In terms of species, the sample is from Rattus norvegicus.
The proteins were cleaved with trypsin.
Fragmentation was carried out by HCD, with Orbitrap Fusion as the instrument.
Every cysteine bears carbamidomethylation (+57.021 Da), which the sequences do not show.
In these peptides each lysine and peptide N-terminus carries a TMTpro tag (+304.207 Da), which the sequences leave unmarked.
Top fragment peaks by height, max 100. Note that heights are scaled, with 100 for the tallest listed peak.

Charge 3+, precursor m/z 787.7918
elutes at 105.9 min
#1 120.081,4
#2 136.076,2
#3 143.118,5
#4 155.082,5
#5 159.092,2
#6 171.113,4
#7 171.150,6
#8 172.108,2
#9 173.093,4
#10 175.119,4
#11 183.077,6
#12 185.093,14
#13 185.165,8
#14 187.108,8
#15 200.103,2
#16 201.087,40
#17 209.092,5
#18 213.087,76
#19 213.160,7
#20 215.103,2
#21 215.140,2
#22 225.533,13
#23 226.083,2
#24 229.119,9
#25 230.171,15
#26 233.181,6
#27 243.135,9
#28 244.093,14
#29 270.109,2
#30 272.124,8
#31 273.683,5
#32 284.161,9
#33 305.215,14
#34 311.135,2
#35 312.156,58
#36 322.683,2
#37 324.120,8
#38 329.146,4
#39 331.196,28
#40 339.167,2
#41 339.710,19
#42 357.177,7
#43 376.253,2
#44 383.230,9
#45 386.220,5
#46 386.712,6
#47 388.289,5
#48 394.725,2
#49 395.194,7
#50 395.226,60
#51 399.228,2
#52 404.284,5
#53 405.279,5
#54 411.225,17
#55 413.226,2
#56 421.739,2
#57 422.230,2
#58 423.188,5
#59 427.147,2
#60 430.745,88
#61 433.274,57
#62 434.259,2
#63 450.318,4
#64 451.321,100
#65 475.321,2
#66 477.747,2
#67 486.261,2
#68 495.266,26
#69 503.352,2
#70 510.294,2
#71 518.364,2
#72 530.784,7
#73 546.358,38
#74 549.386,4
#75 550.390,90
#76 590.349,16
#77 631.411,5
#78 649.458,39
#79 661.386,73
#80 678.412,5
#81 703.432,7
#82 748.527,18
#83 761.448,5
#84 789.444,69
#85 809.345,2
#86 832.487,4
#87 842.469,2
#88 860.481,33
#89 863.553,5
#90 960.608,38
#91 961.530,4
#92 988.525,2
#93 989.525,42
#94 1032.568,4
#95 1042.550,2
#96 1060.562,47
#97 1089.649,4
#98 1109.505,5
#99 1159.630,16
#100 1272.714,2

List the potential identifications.
QLDQAEAVLEPDVVVK
P(correct): 99%
Alternative assignments: -

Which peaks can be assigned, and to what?
143.118 is internal AV-CO, 171.113 is internal AV, 172.108 is internal QA-CO, 173.093 is internal AE-CO, 183.077 is internal AE-H2O, 185.093 is internal PD-CO, 185.165 is internal VL-CO, 187.108 is internal DV-CO, 200.103 is internal QA, 201.087 is internal AE, 213.087 is internal PD, 213.160 is internal VL, 215.103 is internal DV, 215.140 is internal LE-CO, 229.119 is internal LD, 243.135 is internal LE, 244.093 is internal DQ, 272.124 is internal AEA, 305.215 is tag ion, 311.135 is internal QAE-H2O, 312.156 is internal PDV, 329.146 is internal QAE, 357.177 is internal LDQ, 405.279 is a1, 411.225 is internal PDVV, 433.274 is b1, 451.321 is y1, 510.294 is internal PDVVV, 518.364 is a2, 546.358 is b2, 550.390 is y2, 649.458 is y3, 661.386 is b3, 678.412 is y10-NH3²⁺, 748.527 is y4, 761.448 is a4, 789.444 is b4, 832.487 is a5, 842.469 is b5-H2O, 860.481 is b5, 863.553 is y5, 960.608 is y6, 961.530 is a6, 989.525 is b6, 1032.568 is a7, 1042.550 is b7-H2O, 1060.562 is b7, 1089.649 is y7, 1159.630 is b8, 1272.714 is b9

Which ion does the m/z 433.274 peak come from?
That's b1 at m/z 433.274, in other words the first residue (Q), charge 1+.

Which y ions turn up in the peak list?
y1, y2, y3, y4, y5, y6 and y7.